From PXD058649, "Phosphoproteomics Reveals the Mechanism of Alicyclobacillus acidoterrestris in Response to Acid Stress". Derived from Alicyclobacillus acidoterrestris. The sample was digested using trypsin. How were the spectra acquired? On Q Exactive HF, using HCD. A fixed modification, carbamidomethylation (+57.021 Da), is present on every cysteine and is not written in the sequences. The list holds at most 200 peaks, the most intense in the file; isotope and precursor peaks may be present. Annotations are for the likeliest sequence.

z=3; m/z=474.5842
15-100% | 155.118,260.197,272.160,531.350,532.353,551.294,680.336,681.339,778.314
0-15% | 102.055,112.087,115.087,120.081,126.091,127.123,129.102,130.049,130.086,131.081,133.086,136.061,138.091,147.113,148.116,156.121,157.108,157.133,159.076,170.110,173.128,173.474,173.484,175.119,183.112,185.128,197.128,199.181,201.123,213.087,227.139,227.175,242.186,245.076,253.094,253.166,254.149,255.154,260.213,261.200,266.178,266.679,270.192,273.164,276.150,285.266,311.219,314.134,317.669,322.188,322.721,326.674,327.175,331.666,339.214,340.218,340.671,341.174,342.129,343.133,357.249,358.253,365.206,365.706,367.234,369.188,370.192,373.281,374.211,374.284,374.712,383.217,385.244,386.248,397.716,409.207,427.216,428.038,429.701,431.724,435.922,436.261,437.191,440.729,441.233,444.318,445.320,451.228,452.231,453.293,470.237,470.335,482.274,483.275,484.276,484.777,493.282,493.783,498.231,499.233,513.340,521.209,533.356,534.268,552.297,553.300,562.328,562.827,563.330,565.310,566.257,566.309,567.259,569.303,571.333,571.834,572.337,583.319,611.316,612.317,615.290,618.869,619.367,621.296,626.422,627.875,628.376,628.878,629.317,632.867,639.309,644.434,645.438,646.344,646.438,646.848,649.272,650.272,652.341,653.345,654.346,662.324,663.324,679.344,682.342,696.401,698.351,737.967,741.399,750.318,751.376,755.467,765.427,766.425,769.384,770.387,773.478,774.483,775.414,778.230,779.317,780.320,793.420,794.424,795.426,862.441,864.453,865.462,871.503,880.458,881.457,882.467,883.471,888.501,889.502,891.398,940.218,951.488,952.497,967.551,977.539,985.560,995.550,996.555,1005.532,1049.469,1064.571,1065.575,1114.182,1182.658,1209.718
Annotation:
y1 147.113
y2 260.197
y3 373.281
y4 444.318
y5 531.350
y5++ 266.178
y6 644.434
y6++ 322.721
y7 773.478
y8 888.501
y9 985.560
y9++ 493.282
y10++ 571.333
y11++ 627.875
b3 437.191
b5 649.272
b6 778.314
b7 891.398
b9 1049.469
y1-H2O 129.102
y1-NH3 130.086
y2-H2O 242.186
y5-H2O 513.340
y6-H2O 626.422
y7-H2O 755.467
y9-H2O 967.551
y10-H2O++ 562.328
y11-H2O++ 618.869
b2-H3PO4 183.112
b3-H3PO4 339.214
b3-H3PO4++ 170.110
b5-H3PO4 551.294
b5-H3PO4++ 276.150
b6-H3PO4 680.336
b6-H3PO4++ 340.671
b7-H3PO4 793.420
b8-H3PO4 880.458
b8-H3PO4++ 440.729
b9-H3PO4 951.488
b10-H3PO4 1064.571
b11-H2O++ 629.317
a2 253.094
a6 750.318
internal-SA-CO 131.081
internal-AL-CO 157.133
internal-SA 159.076
internal-IS-CO 173.128
internal-AL 185.128
internal-LI-CO 199.181
internal-IS 201.123
internal-PD 213.087
internal-LI 227.175
internal-DE 245.076
internal-ISA-H2O 254.149
internal-IR 270.192
internal-ISA 272.160
internal-PDE 342.129
internal-RPD 369.188
internal-ISAL 385.244
internal-IRPD 482.274
internal-RPDE 498.231
immonium E 102.055
immonium R-NH3 112.087
y1 13C 148.116
internal-ISA-H2O 13C 255.154
y2 13C 261.200
y5++ 13C 266.679
internal-ISA 13C 273.164
b3-H3PO4 13C 340.218
b6-H3PO4++ 13C 341.174
internal-PDE 13C 343.133
internal-RPD 13C 370.192
y3 13C 374.284
internal-ISAL 13C 386.248
b8-H3PO4++ 13C 441.233
y4 13C 445.320
internal-IRPD 13C 483.275
internal-IRPD 13C2 484.276
y9++ 13C 493.783
internal-RPDE 13C 499.233
y5 13C 532.353
y5 13C2 533.356
b5-H3PO4 13C 552.297
b5-H3PO4 13C2 553.300
y10-H2O++ 13C 562.827
y10-H2O++ 13C2 563.330
y10++ 13C 571.834
y10++ 13C2 572.337
y11-H2O++ 13C 619.367
y11++ 13C 628.376
y11++ 13C2 628.878
y6 13C 645.438
y6 13C2 646.438
b5 13C 650.272
b6-H3PO4 13C 681.339
b6-H3PO4 13C2 682.342
y7 13C 774.483
b6 13C 779.317
b6 13C2 780.320
b7-H3PO4 13C 794.424
b7-H3PO4 13C2 795.426
b8-H3PO4 13C 881.457
y8 13C 889.502
b9-H3PO4 13C 952.497
b10-H3PO4 13C 1065.575
First choice: S[Phospho]IRPDEISALIK (very high)
Precursor error: -1.4 ppm; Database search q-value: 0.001; Protein match: ATP synthase subunit alpha (atpA, T0BNG2); Location: 2-13; Taxon: Alicyclobacillus acidoterrestris; Measured neutral mass: 1420.731 Da